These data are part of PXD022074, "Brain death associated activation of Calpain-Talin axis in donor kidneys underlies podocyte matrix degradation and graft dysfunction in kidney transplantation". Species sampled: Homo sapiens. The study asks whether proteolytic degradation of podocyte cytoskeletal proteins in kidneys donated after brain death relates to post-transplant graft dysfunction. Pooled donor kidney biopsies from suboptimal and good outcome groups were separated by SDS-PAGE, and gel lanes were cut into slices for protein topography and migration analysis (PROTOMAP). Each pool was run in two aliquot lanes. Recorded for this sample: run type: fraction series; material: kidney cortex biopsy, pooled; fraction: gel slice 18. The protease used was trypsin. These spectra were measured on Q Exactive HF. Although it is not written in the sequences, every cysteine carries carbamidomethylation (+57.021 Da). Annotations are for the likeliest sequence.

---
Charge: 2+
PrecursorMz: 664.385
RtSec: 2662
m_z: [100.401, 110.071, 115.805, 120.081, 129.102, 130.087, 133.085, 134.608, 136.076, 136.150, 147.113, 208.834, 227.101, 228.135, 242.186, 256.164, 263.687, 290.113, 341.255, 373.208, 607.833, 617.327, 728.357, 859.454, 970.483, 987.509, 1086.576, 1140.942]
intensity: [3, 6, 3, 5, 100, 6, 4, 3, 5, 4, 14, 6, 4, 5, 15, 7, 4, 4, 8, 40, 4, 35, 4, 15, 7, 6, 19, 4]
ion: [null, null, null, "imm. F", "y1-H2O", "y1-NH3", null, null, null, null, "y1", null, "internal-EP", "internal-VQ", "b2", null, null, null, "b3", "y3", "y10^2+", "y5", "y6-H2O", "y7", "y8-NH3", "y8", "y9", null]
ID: LKVQLEPFPEK, 99%
Mods: none
Molecular formula: C63H102N14O17
Calculated mass: 1326.7547 Da
Intensity explained: 84%
Bond coverage: 7 of 10
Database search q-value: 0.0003
Protein: Deoxyguanosine kinase, mitochondrial (DGUOK, Q16854)
Protein positions: 119-129
Neutral mass: 1326.755 Da